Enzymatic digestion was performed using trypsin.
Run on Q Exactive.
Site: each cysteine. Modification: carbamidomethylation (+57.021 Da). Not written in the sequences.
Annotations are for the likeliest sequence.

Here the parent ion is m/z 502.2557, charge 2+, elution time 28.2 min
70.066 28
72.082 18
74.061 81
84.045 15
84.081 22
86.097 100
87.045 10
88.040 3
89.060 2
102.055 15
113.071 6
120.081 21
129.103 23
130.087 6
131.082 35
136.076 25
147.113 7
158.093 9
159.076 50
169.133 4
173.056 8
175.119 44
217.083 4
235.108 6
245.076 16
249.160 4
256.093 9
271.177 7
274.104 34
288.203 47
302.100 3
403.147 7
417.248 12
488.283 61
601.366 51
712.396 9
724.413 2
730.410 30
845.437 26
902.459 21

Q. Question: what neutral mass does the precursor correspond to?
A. Taking the proton mass 1.00728 off the m/z and then multiplying by 2 gives 1002.497 Da.

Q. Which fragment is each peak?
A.
a1+	74.061
imm(E-H2O)	84.045
imm(L/I)	86.097
imm(D)	88.040
imm(E)	102.055
a2+	131.082
y1-NH3+	158.093
b2+	159.076
internal-GD	173.056
y1+	175.119
internal-DE-CO	217.083
internal-DE	245.076
b3-H2O+	256.093
y2-NH3+	271.177
b3+	274.104
y2+	288.203
internal-GDE	302.100
b4+	403.147
y3+	417.248
y4+	488.283
y5+	601.366
y6-H2O+	712.396
y6+	730.410
y7+	845.437
y8+	902.459

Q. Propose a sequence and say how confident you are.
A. TGDELAELR, probability 99%

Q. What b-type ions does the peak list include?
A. b2, b3 and b4.

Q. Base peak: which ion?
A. The peak at m/z 86.097 is imm(L/I): the immonium ion of leucine or isoleucine.

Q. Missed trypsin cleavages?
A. No missed sites.